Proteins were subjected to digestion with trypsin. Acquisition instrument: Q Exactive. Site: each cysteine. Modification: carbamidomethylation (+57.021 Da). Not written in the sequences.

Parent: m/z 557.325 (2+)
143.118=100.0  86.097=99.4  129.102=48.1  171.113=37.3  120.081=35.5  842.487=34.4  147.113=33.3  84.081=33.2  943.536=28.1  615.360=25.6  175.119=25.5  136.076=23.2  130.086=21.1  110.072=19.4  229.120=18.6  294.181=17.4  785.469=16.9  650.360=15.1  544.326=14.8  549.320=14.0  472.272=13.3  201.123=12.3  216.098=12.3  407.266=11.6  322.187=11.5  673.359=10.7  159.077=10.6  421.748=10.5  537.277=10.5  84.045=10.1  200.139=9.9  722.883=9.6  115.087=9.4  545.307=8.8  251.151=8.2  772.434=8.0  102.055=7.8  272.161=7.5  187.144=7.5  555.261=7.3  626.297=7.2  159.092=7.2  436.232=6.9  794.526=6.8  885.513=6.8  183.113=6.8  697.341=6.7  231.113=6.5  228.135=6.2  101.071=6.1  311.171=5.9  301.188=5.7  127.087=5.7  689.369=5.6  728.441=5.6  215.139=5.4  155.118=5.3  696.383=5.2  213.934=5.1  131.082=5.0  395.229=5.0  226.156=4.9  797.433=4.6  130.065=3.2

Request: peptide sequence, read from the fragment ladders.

The precursor is at m/z 557.325, its charge is 2+, and its neutral mass is 1112.635 Da.

y series | from C-terminus | start H2O + H+ (19.018):
y1 147.113: +128.095 = K
y2 294.181: +147.068 = F
y3 407.266: +113.085 = L/I
y4 544.326: +137.060 = H
y5 615.360: +71.034 = A
y6 728.441: +113.081 = L/I
y7 785.469: +57.028 = G
y8 842.487: +57.018 = G
y9 943.536: +101.049 = T
From the last y ion to the whole peptide (MH+): 170.11 = a gap that may be A + V, or G + L/I (this step gives no order)

With a proton (1.007) as the starting point, the b ladder from the N-terminus reads:
b2 171.113: +170.106 = a gap that may be A + V, or G + L/I (this step gives no order)
b3 272.161: +101.048 = T

Putting the steps together: (170.106 Da)TGGLAHLFK. This is not a full sequence. Each L may be isoleucine.

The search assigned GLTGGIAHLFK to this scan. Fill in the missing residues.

GL weighs 170.106, for the gap of 170.106.
Its calculated mass is 1112.634 Da, and the precursor gives 1112.635.

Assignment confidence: very strong, 99%
Fragment annotation: [(84.081, "K-NH3 immonium"), (86.097, "L/I immonium"), (110.072, "H immonium"), (120.081, "F immonium"), (129.102, "y1-H2O"), (130.086, "y1-NH3"), (131.082, "TG-CO internal"), (143.118, "a2"), (147.113, "y1"), (159.077, "TG internal"), (171.113, "b2"), (187.144, "LT-CO internal"), (215.139, "LT internal"), (216.098, "TGG internal"), (228.135, "GGI internal"), (251.151, "HL internal"), (272.161, "b3"), (294.181, "y2"), (311.171, "b4-H2O"), (322.187, "IAH internal"), (407.266, "y3"), (421.748, "y8²⁺"), (472.272, "y9²⁺"), (544.326, "y4"), (615.360, "y5"), (689.369, "b8-H2O"), (728.441, "y6"), (785.469, "y7"), (842.487, "y8"), (943.536, "y9")]